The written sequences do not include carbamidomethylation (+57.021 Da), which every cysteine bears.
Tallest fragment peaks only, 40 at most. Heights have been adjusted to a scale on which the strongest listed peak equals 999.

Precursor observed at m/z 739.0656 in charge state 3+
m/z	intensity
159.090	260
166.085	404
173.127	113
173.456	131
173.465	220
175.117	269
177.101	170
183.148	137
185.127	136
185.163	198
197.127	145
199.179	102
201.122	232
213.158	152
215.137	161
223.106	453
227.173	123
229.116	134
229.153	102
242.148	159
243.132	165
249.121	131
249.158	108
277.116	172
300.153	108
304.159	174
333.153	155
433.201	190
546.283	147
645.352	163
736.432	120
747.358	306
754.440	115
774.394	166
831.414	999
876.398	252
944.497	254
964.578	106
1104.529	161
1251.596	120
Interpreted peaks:
  175.117 y1
  304.159 y2
  433.201 y3
  546.283 y4
  645.352 y5
  774.394 y6
  831.414 y7
  944.497 y8
  1104.529 y9
  1251.596 y10
  185.127 b2
  754.440 b8
  964.578 b10
  736.432 b8-H2O
  300.153 internal-IGE
Proposed peptide: LALANGLTPIFCIGEVLEER
Conf.: secure
Alternative assignments: nothing close
Elemental formula: C99H163N25O30S | Calculated mass: 2214.1718 Da | Precursor mass error: +1.4 ppm | Explained intensity: 41% | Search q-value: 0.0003 | Observed mass: 2214.175 Da | Order taken from the database: L1-A2, L3-T8, P9-I10

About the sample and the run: The sample: organism: mouse gut microbiome with Escherichia coli spike-in; material: feces peptides spiked with E. coli peptides; treatment: 13C-labeled E. coli peptide spike-in; dose: 50 atom% 13C. Digestion: trypsin. Acquisition: HCD on Orbitrap Fusion.